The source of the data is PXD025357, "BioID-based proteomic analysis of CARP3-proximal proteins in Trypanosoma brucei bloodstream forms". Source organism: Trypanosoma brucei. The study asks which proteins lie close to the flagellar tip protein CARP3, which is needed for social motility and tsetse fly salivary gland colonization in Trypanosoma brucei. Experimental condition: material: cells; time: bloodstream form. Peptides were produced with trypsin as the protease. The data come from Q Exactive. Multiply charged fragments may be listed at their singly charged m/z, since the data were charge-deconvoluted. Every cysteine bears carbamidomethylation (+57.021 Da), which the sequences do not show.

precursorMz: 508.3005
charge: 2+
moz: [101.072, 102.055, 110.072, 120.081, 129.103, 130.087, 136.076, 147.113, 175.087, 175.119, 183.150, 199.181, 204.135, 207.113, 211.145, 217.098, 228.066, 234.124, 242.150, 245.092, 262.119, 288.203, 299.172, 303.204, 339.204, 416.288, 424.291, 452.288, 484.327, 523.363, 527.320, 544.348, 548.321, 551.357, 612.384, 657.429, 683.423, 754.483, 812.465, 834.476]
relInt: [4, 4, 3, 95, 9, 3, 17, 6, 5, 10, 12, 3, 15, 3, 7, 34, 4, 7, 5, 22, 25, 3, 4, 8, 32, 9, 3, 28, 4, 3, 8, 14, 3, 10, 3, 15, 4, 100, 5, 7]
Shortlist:
1. FNPLQLVGK (0.99)
Precursor error: +0.2 ppm
Explained intensity: 79%
Cleavages seen: 7 of 8
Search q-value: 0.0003
Protein: Uncharacterized protein (Tb05.26K5.80, Q57ZX9)
Species: Trypanosoma brucei
Order not fixed by the main ion series: F1-N2
Labelled peaks: immonium Q (101.072); immonium F (120.081); y1-H2O (129.103); y1-NH3 (130.087); y1 (147.113); internal PL-CO (183.150); y2 (204.135); internal PL (211.145); a2 (234.124); internal LQ (242.150); b2-NH3 (245.092); b2 (262.119); y3 (303.204); internal PLQ (339.204); y4 (416.288); internal PLQL (452.288); y5-NH3 (527.320); y5 (544.348); internal PLQLV (551.357); y6 (657.429); y7 (754.483); b7 (812.465)